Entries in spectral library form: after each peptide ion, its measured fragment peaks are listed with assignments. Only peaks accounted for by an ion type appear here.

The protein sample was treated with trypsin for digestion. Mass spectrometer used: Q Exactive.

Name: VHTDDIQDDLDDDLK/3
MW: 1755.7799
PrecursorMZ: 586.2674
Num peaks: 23
129.102 67 y1-18
130.086 27 y1-17
147.113 49 y1
237.135 77 b2
260.197 57 y2
338.182 16 b3
344.145 14 internal DDI
346.088 22 internal DDD
375.224 17 y3
453.210 11 b4
459.172 15 internal DDLD
469.168 15 internal HTDD
490.251 25 y4
550.226 30 b5-18
568.237 100 b5
605.278 54 y5
653.326 16 a6
663.311 13 b6-18
681.320 43 b6
718.362 33 y6
833.389 22 y7
948.415 37 y8
1059.450 11 y9-17
Assignment confidence: secure

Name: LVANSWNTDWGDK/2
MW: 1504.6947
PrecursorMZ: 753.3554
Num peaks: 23
129.103 17 y1-18
130.086 11 y1-17
147.113 13 y1
159.092 6 imm(W)
185.165 100 a2
186.088 9 internal AN
213.160 48 b2
244.130 2 y2-18
255.109 2 internal ANS-18
273.119 2 internal ANS
284.197 6 b3
319.161 10 y3
505.241 18 y4
517.203 2 internal WNTD
620.268 7 y5
721.316 9 y6
818.335 2 y7-17
835.358 17 y7
1021.439 15 y8
1108.470 12 y9
1222.510 11 y10
1276.527 6 y11-17
1293.551 23 y11
Assignment confidence: secure

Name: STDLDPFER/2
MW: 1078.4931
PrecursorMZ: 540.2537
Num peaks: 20
84.045 9 imm(E-18)
86.097 82 imm(L/I)
88.040 3 imm(D)
102.055 3 imm(E)
120.081 38 imm(F)
161.092 32 a2
171.076 25 b2-18
175.119 16 y1
189.087 26 b2
201.123 14 internal DL-28
217.082 3 internal TD
229.118 7 internal DL
286.103 20 b3-18
304.113 16 b3
304.161 3 y2
548.283 100 y4
646.282 2 y5-17
663.310 11 y5
776.392 4 y6
891.420 16 y7
Assignment confidence: secure

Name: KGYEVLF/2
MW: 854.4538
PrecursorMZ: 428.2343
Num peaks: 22
72.082 16 imm(V)
84.082 30 imm(K-17)
86.097 100 imm(L/I)
120.081 89 imm(F)
136.076 3 imm(Y)
166.087 69 y1
193.098 1 internal GY-28
221.093 4 internal GY
279.170 4 y2
293.113 1 internal YE
331.177 3 b3-18
349.187 3 b3
350.135 5 internal GYE
392.181 1 internal YEV
449.203 3 internal GYEV
460.219 3 b4-18
478.230 9 b4
549.304 12 a5
559.288 4 b5-18
577.299 15 b5
662.388 4 a6
690.382 3 b6
Assignment confidence: probable

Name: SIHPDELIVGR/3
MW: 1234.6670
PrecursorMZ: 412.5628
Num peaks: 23
86.097 100 imm(L/I)
102.055 7 imm(E)
110.072 16 imm(H)
112.087 2 imm(R-17)
158.092 6 y1-17
173.129 8 a2
175.119 17 y1
201.123 6 b2
213.087 1 internal PD
215.114 6 y2-17
232.140 14 y2
235.119 1 internal HP
320.171 6 b3-18
331.209 45 y3
338.182 19 b3
444.293 20 y4
455.214 2 internal PDEL
479.187 1 internal HPDE
550.263 1 b5
651.308 1 a6
679.305 11 b6
764.393 2 a7
792.389 6 b7
Assignment confidence: secure